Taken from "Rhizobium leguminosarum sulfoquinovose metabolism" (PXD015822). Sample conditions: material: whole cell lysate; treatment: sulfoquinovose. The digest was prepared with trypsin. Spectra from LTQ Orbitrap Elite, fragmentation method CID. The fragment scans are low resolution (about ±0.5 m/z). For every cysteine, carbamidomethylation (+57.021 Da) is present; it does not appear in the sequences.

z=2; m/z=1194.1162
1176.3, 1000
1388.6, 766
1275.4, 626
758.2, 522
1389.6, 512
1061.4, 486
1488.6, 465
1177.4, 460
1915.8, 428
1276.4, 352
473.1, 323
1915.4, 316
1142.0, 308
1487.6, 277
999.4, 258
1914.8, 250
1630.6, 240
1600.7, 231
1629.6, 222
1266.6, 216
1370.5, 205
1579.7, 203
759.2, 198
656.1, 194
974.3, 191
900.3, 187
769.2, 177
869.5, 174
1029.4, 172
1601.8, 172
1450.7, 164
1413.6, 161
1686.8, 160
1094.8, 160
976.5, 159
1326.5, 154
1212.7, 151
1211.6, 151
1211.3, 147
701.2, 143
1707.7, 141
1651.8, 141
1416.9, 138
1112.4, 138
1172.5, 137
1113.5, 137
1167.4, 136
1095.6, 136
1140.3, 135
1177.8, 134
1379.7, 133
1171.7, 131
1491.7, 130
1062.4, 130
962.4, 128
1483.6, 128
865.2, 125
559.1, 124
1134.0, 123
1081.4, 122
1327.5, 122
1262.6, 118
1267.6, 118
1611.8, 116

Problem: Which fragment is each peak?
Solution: 473.1 y4; 701.2 y6 +PM; 758.2 y7 +G; 974.3 y9 +SE; 1061.4 y10 +S; 1176.3 y11 +D; 1275.4 y12 +V; 1388.6 y13 +L; 1487.6 y14 +V; 1600.7 y15 +I; 900.3 b9; 999.4 b10 +V; 1112.4 b11 +L; 1211.6 b12 +V; 1326.5 b13 +D; 1413.6 b14 +S; 1629.6 b16 +SE; 1686.8 b17 +G; 1914.8 b19 +PM; 1370.5 y13-H2O; 769.2 b8-H2O; 759.2 y7 isotope; 1062.4 y10 isotope; 1177.4 y11 isotope; 1276.4 y12 isotope; 1327.5 b13 isotope; 1389.6 y13 isotope; 1601.8 y15 isotope; 1630.6 b16 isotope

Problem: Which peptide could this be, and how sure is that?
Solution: ILSMVDGAIVLVDSSEGPMPQTK
Confidence in the match: 99%
Could also be: none found

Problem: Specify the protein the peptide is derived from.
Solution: Large ribosomal subunit assembly factor BipA (typA, A0A3S3YI72, Rhizobium leguminosarum), residues 86 to 108 (shared; other genes: 2).